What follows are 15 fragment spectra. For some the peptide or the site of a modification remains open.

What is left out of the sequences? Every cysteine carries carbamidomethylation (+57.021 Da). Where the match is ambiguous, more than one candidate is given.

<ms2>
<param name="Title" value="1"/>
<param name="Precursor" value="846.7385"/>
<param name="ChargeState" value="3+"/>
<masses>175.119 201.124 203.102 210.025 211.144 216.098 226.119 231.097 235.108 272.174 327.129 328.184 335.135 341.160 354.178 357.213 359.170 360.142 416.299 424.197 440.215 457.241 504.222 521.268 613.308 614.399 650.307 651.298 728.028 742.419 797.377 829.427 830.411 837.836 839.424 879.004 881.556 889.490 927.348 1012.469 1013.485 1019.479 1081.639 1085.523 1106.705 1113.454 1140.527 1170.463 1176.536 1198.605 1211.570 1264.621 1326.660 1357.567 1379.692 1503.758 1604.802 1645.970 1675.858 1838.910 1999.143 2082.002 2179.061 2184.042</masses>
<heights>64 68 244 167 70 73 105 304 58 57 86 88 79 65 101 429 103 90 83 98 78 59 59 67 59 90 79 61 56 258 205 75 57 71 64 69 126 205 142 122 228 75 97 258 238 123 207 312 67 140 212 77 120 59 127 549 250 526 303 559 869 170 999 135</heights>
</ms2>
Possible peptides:
1. TEEPGWYATPEEMKFPNDRLK - 0.99
PTMs: none
Bond coverage: 10 of 20
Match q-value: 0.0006
From protein: Uncharacterized protein (NEMVEDRAFT_v1g206996, A7S577)
Precursor neutral mass: 2537.194 Da
Marked peaks: a2 203.102 | b2 231.097 | int(PND) 327.129 | int(PGW) 341.160 | int(FPN) 359.170 | b3 360.142 | y3 416.299 | int(PGWY) 504.222 | y6 742.419 | y14-H2O^2+ 829.427 | y7 889.490 | y12 1503.758 | y13 1604.802 | y14 1675.858 | y15 1838.910 | y17 2082.002 | y18 2179.061

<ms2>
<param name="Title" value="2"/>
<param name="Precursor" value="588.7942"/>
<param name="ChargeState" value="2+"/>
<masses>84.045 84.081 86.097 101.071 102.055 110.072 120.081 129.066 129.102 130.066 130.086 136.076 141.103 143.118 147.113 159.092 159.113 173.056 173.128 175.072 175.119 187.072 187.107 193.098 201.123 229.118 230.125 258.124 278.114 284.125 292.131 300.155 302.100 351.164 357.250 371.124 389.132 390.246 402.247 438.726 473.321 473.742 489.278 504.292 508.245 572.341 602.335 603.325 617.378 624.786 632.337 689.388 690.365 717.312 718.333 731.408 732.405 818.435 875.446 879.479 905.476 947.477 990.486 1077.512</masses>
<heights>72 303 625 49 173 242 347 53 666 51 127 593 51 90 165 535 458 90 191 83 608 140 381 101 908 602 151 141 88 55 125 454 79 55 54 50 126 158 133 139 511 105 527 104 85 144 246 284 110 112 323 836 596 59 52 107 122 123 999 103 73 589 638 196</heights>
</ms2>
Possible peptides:
1. VSDGESISNLR - 0.99
PTMs: none
Bond coverage: 8 of 10
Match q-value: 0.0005
From protein: Ubiquitin carboxyl-terminal hydrolase 7 (NEMVEDRAFT_v1g172482, A7SNG8)
Precursor neutral mass: 1175.574 Da
Marked peaks: immonium E-H2O 84.045 | immonium L/I 86.097 | immonium E 102.055 | a2 159.113 | y1 175.119 | b2 187.107 | b3-H2O 284.125 | int(DGE) 302.100 | int(SDGE) 389.132 | y3 402.247 | y4 489.278 | y6 689.388 | y7 818.435 | y8 875.446 | y9 990.486 | y10 1077.512

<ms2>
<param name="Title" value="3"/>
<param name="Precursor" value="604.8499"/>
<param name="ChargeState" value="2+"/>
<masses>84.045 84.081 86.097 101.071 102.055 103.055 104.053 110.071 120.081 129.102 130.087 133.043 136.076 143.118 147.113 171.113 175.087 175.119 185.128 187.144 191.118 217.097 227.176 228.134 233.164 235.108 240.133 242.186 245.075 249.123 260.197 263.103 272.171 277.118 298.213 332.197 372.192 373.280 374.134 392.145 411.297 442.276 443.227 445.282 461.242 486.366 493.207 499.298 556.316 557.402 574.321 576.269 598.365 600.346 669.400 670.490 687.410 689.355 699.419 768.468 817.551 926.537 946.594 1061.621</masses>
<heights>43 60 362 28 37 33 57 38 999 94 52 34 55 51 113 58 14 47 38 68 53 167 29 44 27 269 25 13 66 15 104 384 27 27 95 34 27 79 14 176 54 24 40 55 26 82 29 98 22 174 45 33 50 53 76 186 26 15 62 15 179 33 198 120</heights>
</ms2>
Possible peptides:
1. FDEFLALLLK - 0.99
PTMs: none
Bond coverage: 9 of 9
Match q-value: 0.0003
From protein: Uncharacterized protein (NEMVEDRAFT_v1g247432, A7SU74)
Precursor neutral mass: 1207.685 Da
Marked peaks: immonium E-H2O 84.045 | immonium K-NH3 84.081 | immonium L/I 86.097 | immonium E 102.055 | immonium F 120.081 | y1-H2O 129.102 | y1-NH3 130.087 | y1 147.113 | int(LA) 185.128 | int(LL) 227.176 | a2 235.108 | y2-H2O 242.186 | int(DE) 245.075 | int(EF-CO) 249.123 | y2 260.197 | b2 263.103 | int(EF) 277.118 | int(LAL) 298.213 | int(FLA) 332.197 | y3 373.280 | b3-H2O 374.134 | b3 392.145 | int(LALL) 411.297 | int(FLAL) 445.282 | int(EFLA) 461.242 | y4 486.366 | y5 557.402 | y6 670.490 | y7 817.551 | y8 946.594 | y9 1061.621

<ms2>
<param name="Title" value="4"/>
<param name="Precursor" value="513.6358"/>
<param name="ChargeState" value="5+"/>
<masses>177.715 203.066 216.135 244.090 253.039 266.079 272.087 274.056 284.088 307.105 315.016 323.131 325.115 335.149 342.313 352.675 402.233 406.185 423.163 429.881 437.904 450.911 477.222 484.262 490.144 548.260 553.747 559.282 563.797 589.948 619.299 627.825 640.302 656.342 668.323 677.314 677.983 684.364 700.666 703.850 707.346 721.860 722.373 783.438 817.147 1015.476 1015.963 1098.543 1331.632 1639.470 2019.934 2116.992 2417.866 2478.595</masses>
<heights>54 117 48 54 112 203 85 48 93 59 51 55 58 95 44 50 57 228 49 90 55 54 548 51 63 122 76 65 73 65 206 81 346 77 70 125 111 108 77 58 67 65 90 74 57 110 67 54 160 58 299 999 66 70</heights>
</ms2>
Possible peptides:
1. ASDSSPTSNEEKPKKDEDAAAACR - 0.90
PTMs: only the fixed ones
Bond coverage: 10 of 23
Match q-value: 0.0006
From protein: Ribonucleoside-diphosphate reductase (NEMVEDRAFT_v1g158066, A7RFW8)
Precursor neutral mass: 2563.143 Da
Marked peaks: int(SD) 203.066 | y2 335.149 | y3 406.185 | y4 477.222 | y5 548.260 | y10^2+ 553.747 | y6 619.299 | y17^3+ 640.302 | y13-NH3^2+ 721.860 | y12 1331.632 | y18 2019.934 | y19 2116.992

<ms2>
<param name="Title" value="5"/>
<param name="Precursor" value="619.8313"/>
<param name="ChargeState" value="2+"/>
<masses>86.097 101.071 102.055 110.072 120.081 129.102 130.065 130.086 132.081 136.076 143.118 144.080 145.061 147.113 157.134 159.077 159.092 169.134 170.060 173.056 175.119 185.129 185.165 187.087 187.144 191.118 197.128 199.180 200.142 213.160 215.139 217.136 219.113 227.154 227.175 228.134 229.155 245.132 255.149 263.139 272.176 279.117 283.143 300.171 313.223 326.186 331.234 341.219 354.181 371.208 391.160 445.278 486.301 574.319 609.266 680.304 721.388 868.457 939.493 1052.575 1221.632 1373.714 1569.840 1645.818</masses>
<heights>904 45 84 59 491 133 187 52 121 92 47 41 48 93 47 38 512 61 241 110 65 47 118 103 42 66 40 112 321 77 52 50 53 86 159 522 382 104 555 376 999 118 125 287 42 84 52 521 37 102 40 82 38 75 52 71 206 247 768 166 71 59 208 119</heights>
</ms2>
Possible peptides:
1. WLAFFENALK - 0.99
PTMs: none
Bond coverage: 8 of 9
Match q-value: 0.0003
Precursor neutral mass: 1237.648 Da
Marked peaks: immonium L/I 86.097 | immonium E 102.055 | immonium F 120.081 | y1-H2O 129.102 | y1-NH3 130.086 | y1 147.113 | int(LA-CO) 157.134 | immonium W 159.092 | int(LA) 185.129 | int(AF-CO) 191.118 | int(AF) 219.113 | a2 272.176 | b2 300.171 | y3-H2O 313.223 | y3 331.234 | b3 371.208 | int(FEN) 391.160 | y4 445.278 | y5 574.319 | y6 721.388 | y7 868.457 | y8 939.493 | y9 1052.575

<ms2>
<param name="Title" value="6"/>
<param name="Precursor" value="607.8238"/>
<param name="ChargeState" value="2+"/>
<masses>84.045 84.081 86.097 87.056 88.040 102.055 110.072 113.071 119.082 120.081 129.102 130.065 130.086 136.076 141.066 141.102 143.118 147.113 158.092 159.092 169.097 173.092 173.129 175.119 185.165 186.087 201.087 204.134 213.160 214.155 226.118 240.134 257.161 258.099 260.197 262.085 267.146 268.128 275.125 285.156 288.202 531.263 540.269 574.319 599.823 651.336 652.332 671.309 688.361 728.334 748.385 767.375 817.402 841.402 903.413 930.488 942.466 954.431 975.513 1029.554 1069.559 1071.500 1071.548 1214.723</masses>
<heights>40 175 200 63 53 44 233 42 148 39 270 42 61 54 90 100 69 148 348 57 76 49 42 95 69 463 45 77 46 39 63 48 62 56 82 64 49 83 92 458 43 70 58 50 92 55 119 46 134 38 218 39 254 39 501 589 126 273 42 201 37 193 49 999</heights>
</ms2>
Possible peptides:
1. NAVLENAQDIK - 0.99
PTMs: none
Bond coverage: 7 of 10
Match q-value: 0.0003
From protein: ATP-binding cassette sub-family F member 1 (NEMVEDRAFT_v1g172449, A7SNE4)
Precursor neutral mass: 1213.633 Da
Marked peaks: immonium E-H2O 84.045 | immonium K-NH3 84.081 | immonium L/I 86.097 | a1 87.056 | immonium D 88.040 | immonium E 102.055 | y1-H2O 129.102 | y1-NH3 130.086 | y1 147.113 | a2 158.092 | b2 186.087 | a3 257.161 | y2 260.197 | b3-H2O 267.146 | b3-NH3 268.128 | b3 285.156 | y5 574.319 | y6 688.361 | y7 817.402 | y8 930.488 | y9 1029.554

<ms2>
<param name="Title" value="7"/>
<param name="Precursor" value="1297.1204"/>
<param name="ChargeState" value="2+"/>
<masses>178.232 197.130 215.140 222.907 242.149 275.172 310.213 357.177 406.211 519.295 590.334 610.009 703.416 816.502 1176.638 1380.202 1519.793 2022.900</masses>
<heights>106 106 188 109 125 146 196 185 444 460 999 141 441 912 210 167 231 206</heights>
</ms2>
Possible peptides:
1. ITLQDSDDDADDLCTVIIALMQK - 0.90
PTMs: only the fixed ones
Bond coverage: 9 of 22
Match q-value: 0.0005
From protein: Uncharacterized protein (NEMVEDRAFT_v1g243450, A7S7W7)
Precursor neutral mass: 2592.226 Da
Marked peaks: b2-H2O 197.130 | b2 215.140 | int(LQ) 242.149 | y2 275.172 | b3-H2O 310.213 | int(LQD) 357.177 | y3 406.211 | y4 519.295 | y5 590.334 | y6 703.416 | y7 816.502 | y10 1176.638 | y13 1519.793

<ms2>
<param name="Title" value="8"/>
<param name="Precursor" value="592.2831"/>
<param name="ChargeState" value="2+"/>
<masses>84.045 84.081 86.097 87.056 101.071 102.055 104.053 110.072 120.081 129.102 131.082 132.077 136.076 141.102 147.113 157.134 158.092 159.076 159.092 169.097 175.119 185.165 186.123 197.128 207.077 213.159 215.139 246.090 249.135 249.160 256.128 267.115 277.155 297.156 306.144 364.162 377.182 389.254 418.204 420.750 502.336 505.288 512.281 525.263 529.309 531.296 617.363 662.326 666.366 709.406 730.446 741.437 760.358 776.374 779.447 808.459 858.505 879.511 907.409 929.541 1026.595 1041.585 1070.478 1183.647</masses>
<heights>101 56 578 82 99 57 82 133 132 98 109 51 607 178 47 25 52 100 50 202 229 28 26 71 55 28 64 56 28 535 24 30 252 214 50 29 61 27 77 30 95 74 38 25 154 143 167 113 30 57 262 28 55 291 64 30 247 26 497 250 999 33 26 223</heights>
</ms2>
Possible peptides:
1. LYMNMLNER - 0.99
PTMs: none
Bond coverage: 7 of 8
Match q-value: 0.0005
From protein: Uncharacterized protein (NEMVEDRAFT_v1g247512, A7SUN8)
Precursor neutral mass: 1182.552 Da
Marked peaks: immonium E-H2O 84.045 | immonium L/I 86.097 | immonium N 87.056 | immonium E 102.055 | immonium M 104.053 | immonium Y 136.076 | y1-NH3 158.092 | y1 175.119 | int(MN) 246.090 | a2 249.160 | b2 277.155 | y3 418.204 | y4 531.296 | y5 662.326 | y6 776.374 | y7 907.409 | y8 1070.478

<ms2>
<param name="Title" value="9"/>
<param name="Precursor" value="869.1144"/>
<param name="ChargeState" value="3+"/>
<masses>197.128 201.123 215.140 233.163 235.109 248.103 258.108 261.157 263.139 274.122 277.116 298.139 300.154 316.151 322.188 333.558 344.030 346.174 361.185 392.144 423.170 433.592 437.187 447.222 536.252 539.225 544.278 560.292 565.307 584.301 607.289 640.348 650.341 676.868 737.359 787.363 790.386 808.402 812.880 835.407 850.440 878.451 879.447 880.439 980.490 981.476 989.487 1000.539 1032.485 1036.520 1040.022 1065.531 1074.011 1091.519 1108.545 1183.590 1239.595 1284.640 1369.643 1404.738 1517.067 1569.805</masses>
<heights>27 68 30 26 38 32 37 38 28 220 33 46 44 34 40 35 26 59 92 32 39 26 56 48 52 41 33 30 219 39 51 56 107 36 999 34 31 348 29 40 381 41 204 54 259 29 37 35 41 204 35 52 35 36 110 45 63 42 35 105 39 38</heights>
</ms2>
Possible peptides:
1. VSEVLTILDHDVTFWLGDLNYR - 0.90
PTMs: none
Bond coverage: 7 of 21
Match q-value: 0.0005
From protein: phosphoinositide 5-phosphatase (NEMVEDRAFT_v1g174916, A7SW33)
Precursor neutral mass: 2604.321 Da
Marked peaks: int(LT-H2O) 197.128 | int(VT) 201.123 | int(LT) 215.140 | b3-H2O 298.139 | b3 316.151 | y4 565.307 | y6 737.359 | y7 850.440 | b15^2+ 878.451 | y16-NH3^2+ 980.490 | y8 1036.520 | y9 1183.590 | y10 1284.640 | b13-H2O 1404.738 | b14 1569.805

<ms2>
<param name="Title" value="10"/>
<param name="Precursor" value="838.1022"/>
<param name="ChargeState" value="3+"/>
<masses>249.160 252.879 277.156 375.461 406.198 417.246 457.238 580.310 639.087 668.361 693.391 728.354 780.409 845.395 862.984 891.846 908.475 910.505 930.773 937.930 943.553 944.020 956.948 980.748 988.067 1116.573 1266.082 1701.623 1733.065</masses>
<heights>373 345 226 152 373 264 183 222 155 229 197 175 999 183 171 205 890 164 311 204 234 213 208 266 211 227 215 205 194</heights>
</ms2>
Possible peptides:
1. LYELPVVMAAM(ox)EQLSQIYGNVK - 0.50
2. LYELPVVM(ox)AAMEQLSQIYGNVK - 0.40
Positional isomers that this scan does not fully resolve.
From protein: Perilipin (NEMVEDRAFT_v1g237612, A7SZB9)
Precursor neutral mass: 2511.285 Da
Marked peaks (first sequence): a2 249.160 | b2 277.156 | b3 406.198 | y4 417.246 | int(QLSQ) 457.238 | y5 580.310 | y6 693.391 | y8 908.475

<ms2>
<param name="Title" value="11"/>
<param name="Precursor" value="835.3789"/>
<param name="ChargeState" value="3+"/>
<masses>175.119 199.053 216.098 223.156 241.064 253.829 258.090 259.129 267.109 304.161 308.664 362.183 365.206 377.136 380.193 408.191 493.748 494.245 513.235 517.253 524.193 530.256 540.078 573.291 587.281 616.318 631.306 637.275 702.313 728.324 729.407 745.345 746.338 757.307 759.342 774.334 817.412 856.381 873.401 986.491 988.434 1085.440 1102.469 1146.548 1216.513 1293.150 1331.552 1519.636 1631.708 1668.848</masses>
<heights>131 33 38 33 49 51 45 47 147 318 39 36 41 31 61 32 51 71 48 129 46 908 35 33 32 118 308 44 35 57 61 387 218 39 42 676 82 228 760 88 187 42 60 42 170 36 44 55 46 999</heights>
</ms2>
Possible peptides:
1. CPHELHVLSTNNNDQNTPEER - 0.99
PTMs: only the fixed ones
Bond coverage: 15 of 20
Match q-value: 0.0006
Precursor neutral mass: 2503.115 Da
Marked peaks: y1 175.119 | int(TN) 216.098 | b2 258.090 | int(HE) 267.109 | y2 304.161 | int(HEL-H2O) 362.183 | b3-H2O 377.136 | int(HEL) 380.193 | b8^2+ 493.748 | y4-NH3 513.235 | int(HELH) 517.253 | b4 524.193 | y4 530.256 | y5 631.306 | b5 637.275 | y6-NH3 728.324 | y6 745.345 | a6 746.338 | b6 774.334 | y7-NH3 856.381 | b7 873.401 | b8 986.491 | y8 988.434 | y9-NH3 1085.440 | y9 1102.469 | y10 1216.513 | b14 1631.708

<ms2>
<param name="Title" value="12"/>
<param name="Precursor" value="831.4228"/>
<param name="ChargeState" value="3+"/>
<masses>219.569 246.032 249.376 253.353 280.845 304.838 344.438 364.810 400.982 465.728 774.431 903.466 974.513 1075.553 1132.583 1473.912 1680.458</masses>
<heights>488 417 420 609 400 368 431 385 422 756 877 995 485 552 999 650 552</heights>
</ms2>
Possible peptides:
1. ICNNMLLAVSMIGTAEAMNLGIR - 0.60
Precursor neutral mass: 2491.247 Da
Marked peaks: y7 774.431 | y8 903.466 | y9 974.513 | y10 1075.553 | y11 1132.583

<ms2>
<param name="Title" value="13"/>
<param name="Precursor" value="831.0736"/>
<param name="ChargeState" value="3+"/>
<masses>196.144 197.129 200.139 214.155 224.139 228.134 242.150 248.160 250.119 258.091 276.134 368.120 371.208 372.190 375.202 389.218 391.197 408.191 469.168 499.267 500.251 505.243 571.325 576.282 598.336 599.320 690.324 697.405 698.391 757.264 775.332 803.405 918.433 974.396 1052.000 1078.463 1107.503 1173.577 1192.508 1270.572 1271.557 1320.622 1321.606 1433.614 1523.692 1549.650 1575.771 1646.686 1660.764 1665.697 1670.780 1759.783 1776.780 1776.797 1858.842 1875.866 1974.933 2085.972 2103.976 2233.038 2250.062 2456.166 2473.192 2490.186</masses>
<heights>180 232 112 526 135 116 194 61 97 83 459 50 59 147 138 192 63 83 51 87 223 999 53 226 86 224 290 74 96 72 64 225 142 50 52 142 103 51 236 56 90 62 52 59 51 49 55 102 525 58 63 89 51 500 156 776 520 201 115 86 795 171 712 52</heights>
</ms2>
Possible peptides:
1. QIFQVVLNNDKNCDINAPCTK - 0.99
PTMs: only the fixed ones
Bond coverage: 15 of 20
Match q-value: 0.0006
From protein: Uncharacterized protein (NEMVEDRAFT_v1g203270, A7RWN6)
Precursor neutral mass: 2490.199 Da
Marked peaks: int(QV-CO) 200.139 | a2 214.155 | b2-H2O 224.139 | int(QV) 228.134 | b2 242.150 | y2 248.160 | int(PC) 258.091 | int(FQ) 276.134 | b3-H2O 371.208 | b3-NH3 372.190 | int(FQV) 375.202 | b3 389.218 | y3 408.191 | b4-H2O 499.267 | b4-NH3 500.251 | y4 505.243 | y5 576.282 | b5-H2O 598.336 | b5-NH3 599.320 | y6 690.324 | b6-H2O 697.405 | b6-NH3 698.391 | y13^2+ 775.332 | y7 803.405 | y8 918.433 | y18^2+ 1052.000 | y9 1078.463 | y10 1192.508 | y14-NH3 1646.686 | b14-H2O 1670.780 | y15-NH3 1759.783 | y15 1776.797 | y16-NH3 1858.842 | y16 1875.866 | y17 1974.933 | y18-NH3 2085.972 | y19-NH3 2233.038 | y19 2250.062

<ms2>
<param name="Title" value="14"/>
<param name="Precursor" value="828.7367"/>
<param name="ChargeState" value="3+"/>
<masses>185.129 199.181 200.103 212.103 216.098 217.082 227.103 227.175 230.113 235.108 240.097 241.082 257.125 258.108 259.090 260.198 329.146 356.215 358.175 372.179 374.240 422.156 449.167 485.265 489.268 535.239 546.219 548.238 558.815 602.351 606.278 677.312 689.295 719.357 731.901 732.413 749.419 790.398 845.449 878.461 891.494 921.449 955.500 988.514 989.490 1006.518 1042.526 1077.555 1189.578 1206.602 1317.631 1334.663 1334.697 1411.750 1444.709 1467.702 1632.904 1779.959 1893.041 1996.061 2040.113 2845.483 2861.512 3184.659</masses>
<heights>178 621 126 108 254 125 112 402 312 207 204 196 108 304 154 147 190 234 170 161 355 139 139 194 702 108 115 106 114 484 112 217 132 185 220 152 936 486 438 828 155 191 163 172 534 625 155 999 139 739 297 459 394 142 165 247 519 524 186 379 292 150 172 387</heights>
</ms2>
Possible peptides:
1. LLEEYAAMTQQEAQEFIDNLK - 0.99
PTMs: none
Bond coverage: 16 of 20
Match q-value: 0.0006
From protein: Nitric oxide synthase (NEMVEDRAFT_v1g110599, A7SA75)
Precursor neutral mass: 2483.188 Da
Marked peaks: a2 199.181 | int(AQ) 200.103 | int(TQ-H2O) 212.103 | b2 227.175 | int(TQ) 230.113 | int(YA) 235.108 | int(QE-H2O) 240.097 | int(EE-H2O) 241.082 | int(QQ) 257.125 | int(QE) 258.108 | int(EE) 259.090 | y2 260.198 | int(QEA) 329.146 | b3 356.215 | int(TQQ) 358.175 | int(LEE) 372.179 | y3 374.240 | int(EEY) 422.156 | b4 485.265 | y4 489.268 | int(LEEY) 535.239 | y5 602.351 | b6 719.357 | y6 749.419 | b7 790.398 | y7 878.461 | b8 921.449 | y8-H2O 988.514 | y8-NH3 989.490 | y8 1006.518 | y9 1077.555 | y10-NH3 1189.578 | y10 1206.602 | y11-NH3 1317.631 | y11 1334.663 | y12-H2O 1444.709

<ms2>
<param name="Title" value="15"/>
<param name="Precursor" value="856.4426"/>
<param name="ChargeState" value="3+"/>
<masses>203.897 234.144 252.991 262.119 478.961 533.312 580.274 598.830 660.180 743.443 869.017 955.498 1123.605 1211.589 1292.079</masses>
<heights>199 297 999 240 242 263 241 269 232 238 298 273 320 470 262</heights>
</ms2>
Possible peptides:
1. FNPWIGGSILASLGSFQQMWISK - 0.60
Precursor neutral mass: 2566.306 Da
Marked peaks: y2 234.144 | b2 262.119 | y4 533.312 | y18^2+ 955.498 | y10 1211.589

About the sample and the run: The sample analysed here came from Nematostella vectensis. Proteins were digested with trypsin. MS/MS acquired on Q Exactive. Note that fragments of known charge are reported as if singly charged.